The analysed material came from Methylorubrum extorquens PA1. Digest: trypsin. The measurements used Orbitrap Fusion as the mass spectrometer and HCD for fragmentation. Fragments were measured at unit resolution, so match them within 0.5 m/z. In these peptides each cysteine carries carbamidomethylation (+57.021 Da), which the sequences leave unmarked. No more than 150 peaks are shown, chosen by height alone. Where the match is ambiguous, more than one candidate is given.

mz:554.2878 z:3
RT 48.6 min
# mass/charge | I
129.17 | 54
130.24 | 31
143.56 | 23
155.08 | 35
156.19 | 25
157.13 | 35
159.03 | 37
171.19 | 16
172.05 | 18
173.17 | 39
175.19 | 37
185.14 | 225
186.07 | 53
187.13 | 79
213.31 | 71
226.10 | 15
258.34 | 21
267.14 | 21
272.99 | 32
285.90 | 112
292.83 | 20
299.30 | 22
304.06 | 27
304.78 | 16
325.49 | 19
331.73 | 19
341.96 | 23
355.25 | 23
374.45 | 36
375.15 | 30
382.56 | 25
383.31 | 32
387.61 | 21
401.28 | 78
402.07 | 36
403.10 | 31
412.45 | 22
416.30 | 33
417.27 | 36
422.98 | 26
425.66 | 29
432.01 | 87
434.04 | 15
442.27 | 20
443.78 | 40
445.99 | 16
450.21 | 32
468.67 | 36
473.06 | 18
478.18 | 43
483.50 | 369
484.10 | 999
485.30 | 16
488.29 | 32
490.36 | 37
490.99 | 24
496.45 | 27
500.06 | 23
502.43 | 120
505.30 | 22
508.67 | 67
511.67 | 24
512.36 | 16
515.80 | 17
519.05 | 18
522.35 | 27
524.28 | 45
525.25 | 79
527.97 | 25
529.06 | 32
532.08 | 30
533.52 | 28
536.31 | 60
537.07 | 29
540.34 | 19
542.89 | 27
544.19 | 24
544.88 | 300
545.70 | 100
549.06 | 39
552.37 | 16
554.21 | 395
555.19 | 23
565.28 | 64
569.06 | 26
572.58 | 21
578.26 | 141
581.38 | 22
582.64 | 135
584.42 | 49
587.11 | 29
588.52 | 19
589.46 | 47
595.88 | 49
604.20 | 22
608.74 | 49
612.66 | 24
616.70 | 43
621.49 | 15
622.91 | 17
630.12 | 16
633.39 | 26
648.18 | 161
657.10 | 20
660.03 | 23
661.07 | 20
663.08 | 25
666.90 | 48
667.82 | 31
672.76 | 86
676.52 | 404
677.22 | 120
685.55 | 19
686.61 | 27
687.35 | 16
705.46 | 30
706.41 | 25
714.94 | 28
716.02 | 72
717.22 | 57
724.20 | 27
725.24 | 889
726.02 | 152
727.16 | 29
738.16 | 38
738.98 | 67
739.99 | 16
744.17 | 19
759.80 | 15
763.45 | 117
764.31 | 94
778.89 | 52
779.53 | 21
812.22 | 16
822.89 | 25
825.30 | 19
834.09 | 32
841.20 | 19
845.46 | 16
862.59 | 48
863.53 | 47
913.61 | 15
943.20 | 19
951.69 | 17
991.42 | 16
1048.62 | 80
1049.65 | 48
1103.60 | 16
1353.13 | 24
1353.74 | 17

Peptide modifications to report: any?
Negative.

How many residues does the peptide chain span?
It contains 15 residues.

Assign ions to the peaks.
175.19 is y1 +R | 578.26 is y4 +QFQ | 763.45 is y6 +GK | 862.59 is y7 +V | 432.01 is y7++ | 1048.62 is y9 +GE | 582.64 is y10++ +D | 648.18 is y11++ +M | 676.52 is y12++ +G | 725.24 is y13++ +P | 483.50 is y13+++ | 213.31 is b2 +VL | 185.14 is a2 | 1049.65 is y9 isotope

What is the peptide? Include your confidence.
VLPGMDGEVGKQFQR (confidence 99%)

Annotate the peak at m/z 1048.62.
You are looking at y9 at m/z 1048.62, which corresponds to the last 9 residues (GEVGKQFQR), charge 1+.